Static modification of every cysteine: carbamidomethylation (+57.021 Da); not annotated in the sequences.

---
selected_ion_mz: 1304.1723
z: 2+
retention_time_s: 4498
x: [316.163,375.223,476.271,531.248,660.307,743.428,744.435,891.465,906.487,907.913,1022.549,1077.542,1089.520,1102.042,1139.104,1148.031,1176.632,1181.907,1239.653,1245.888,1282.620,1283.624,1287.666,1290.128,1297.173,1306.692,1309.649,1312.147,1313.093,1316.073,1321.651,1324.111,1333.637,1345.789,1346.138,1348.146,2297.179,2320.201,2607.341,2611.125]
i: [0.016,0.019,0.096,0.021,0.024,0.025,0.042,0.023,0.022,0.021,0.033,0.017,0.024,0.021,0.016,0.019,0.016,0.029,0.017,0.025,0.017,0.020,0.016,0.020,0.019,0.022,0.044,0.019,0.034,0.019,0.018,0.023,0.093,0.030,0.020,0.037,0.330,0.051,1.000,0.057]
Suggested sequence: TSVFNQLTGLNQQVGNYPGITVEK, probable
PTMs: none | Molecular formula: C115H183N31O38 | Mass error: -1.5 ppm | Explained intensity: 55% | Bonds covered: 8 of 23 | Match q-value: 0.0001
What each peak is:
  375.223 y3
  476.271 y4
  531.248 b5-H2O
  660.307 b6-NH3
  743.428 y7
  891.465 b8
  906.487 y8
  1077.542 y10
  1176.632 y11
  1287.666 y12-NH3
  2320.201 y21
  2607.341 precursor

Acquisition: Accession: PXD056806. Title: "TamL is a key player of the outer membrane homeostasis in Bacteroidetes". Sample from Flavobacterium johnsoniae. Recorded for this sample: medium: CYE medium. The protease here was trypsin. The instrument in this experiment was timsTOF Pro.